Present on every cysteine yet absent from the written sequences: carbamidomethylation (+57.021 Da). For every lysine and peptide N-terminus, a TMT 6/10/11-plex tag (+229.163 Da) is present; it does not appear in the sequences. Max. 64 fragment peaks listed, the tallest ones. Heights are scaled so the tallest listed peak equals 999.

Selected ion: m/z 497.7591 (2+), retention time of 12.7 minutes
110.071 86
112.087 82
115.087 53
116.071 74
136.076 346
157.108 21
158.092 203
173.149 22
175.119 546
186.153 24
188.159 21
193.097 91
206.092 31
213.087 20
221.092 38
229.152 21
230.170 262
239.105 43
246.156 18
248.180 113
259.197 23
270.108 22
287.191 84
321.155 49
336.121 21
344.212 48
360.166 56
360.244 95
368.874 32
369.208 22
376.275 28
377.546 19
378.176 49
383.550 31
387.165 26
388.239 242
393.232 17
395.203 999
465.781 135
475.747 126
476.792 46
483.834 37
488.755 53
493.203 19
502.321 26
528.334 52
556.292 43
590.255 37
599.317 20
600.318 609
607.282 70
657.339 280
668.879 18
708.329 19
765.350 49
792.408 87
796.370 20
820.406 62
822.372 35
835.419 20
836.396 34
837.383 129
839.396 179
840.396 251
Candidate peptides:
* GTPDGYR	90%
Modified residues: only the fixed ones
Elemental formula: C40[13C]4H68N11[15N]O14
Theoretical neutral mass: 993.5082 Da
Mass error: -4.6 ppm
Matched intensity: 69%
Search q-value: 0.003
Protein match: Catalase (I6LKQ4)
Position in protein: 200-206
Precursor neutral mass: 993.504 Da
Residues whose order the peaks leave open: P3-D4
Marked peaks: 112.087 imm R-NH3, 136.076 imm Y, 157.108 y1-H2O, 158.092 y1-NH3, 175.119 y1, 193.097 internal-GY-CO, 213.087 internal-PD, 221.092 internal-GY, 230.170 intact tag, 259.197 a1, 270.108 internal-PDG, 287.191 b1, 321.155 y2-NH3, 336.121 internal-DGY, 360.244 a2, 378.176 y3-NH3, 388.239 b2, 395.203 y3, 488.755 precursor-H2O++, 493.203 y4-NH3, 590.255 y5-NH3, 600.318 b4, 607.282 y5, 657.339 b5, 708.329 y6, 792.408 a6, 820.406 b6

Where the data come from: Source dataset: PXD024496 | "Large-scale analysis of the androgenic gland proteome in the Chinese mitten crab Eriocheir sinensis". This one is from Eriocheir sinensis. Protein digestion was performed with trypsin. Mass spectrometer Q Exactive HF, fragmentation HCD.